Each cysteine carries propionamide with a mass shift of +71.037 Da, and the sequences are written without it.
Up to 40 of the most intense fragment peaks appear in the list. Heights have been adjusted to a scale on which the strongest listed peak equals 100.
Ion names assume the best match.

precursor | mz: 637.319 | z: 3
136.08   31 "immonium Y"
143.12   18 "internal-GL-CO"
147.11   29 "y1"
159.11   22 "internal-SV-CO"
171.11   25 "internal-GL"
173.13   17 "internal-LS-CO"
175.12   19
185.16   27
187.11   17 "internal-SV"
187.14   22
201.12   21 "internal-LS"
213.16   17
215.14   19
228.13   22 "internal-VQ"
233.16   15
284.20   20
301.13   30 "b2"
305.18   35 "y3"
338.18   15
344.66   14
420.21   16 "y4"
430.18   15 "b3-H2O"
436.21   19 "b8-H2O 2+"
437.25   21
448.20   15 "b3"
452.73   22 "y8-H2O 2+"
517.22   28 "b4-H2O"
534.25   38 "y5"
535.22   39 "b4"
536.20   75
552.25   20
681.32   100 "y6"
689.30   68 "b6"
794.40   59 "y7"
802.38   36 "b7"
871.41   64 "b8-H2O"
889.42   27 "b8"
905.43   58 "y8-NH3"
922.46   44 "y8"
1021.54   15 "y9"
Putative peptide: HYFSPGLSVQLFNDGTK
Est. probability: 99%
Modifications: none; Elemental formula: C88H128N22O26; Calculated mass: 1908.9370 Da; Cleavages seen: 13 of 16; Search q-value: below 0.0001; Protein match: Phosphoacetylglucosamine mutase (PGM3, A0A3Q1LUV2); Protein positions: 407-423; Species: Bos taurus; Residues whose order the peaks leave open: H1-Y2, P5-G6, G15-T16

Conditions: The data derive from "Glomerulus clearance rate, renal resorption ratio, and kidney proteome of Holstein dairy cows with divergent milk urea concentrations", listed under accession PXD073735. The origin of the sample is Bos taurus. Digestion was done with trypsin. Measurements were performed with Q Exactive HF as the instrument.